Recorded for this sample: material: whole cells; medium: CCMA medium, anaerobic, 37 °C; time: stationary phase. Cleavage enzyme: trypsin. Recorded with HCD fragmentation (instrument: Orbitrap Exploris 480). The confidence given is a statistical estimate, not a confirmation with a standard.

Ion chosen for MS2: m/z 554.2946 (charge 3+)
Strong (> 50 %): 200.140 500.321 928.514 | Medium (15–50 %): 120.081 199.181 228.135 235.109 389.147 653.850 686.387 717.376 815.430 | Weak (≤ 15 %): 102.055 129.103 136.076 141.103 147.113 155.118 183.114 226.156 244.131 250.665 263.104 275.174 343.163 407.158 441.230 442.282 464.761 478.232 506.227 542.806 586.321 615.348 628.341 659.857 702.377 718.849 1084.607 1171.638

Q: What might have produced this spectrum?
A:
* NIDFSGVLEADPKQK	secure

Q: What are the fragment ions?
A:
mz,ion
147.113,y1
275.174,y2
500.321,y4
250.665,y4++
615.348,y5
686.387,y6
815.430,y7
928.514,y8
464.761,y8++
1084.607,y10
542.806,y10++
1171.638,y11
586.321,y11++
659.857,y12++
717.376,y13++
228.135,b2
343.163,b3
129.103,y1-H2O
200.140,a2
226.156,PK internal
235.109,FS internal
244.131,SGV internal
263.104,DF internal
407.158,DFSG internal
102.055,imm E
120.081,imm F

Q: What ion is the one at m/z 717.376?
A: The identity of the m/z 717.376 peak is y13++: the last 13 residues (DFSGVLEADPKQK), charge 2+.

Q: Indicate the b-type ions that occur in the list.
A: b2 and b3.